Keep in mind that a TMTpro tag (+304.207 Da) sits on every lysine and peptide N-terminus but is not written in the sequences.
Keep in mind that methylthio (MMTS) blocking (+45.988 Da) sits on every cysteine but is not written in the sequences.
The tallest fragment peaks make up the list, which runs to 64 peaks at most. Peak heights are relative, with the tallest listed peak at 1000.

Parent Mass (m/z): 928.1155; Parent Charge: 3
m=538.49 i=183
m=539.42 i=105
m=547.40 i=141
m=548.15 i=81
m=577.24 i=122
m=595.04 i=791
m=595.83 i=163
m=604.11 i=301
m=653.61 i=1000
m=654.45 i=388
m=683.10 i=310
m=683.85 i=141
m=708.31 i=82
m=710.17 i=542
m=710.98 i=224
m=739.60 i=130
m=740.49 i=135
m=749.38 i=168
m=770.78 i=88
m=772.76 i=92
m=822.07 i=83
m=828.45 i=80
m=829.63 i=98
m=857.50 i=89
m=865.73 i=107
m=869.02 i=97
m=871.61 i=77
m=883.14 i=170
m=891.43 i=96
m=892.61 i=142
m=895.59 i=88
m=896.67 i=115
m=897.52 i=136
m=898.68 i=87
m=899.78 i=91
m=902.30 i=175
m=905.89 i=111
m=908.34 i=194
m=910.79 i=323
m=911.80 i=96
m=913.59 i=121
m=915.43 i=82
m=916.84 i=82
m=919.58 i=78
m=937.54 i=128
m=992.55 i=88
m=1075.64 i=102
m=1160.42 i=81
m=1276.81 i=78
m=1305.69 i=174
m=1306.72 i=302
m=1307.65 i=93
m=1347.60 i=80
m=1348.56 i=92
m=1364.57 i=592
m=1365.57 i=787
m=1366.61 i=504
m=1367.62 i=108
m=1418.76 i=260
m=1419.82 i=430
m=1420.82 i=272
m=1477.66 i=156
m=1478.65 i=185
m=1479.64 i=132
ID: SEEVNETLVIPTEEAEMEESGR
Probability correct: 90%
Error: +2.1 ppm
Bonds covered: 7 of 21
Source protein: TATA element modulatory factor (TMF1, P82094)
Residues: 377-398
Organism: Homo sapiens
Measured neutral mass: 2781.325 Da
Order not shown by the fragments: S1-V4, N5-E6, T7-V9, P11-E14, A15-E16, E18-R22
Fragment ions: y5 = 577.24, y6 +M = 708.31, y8 +AE = 908.34, y12 = 1364.57, y12 2+ = 683.10, y13 +I = 1477.66, y13 2+ = 739.60, b4 = 749.38, b6 +NE = 992.55, b9 +TLV = 1305.69, b10 +I = 1418.76

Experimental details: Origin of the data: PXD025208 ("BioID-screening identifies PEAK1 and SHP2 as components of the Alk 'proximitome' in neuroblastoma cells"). Sample species: Homo sapiens. Conditions of this sample: strain: neuroblastoma cell line expressing inducible ALK-BirA*; material: cells; extract: streptavidin pull-down of biotinylated proteins. The proteins underwent trypsin digestion. How were the spectra acquired? On Orbitrap Fusion Lumos, using CID. Fragments were measured at unit resolution, so match them within 0.5 m/z.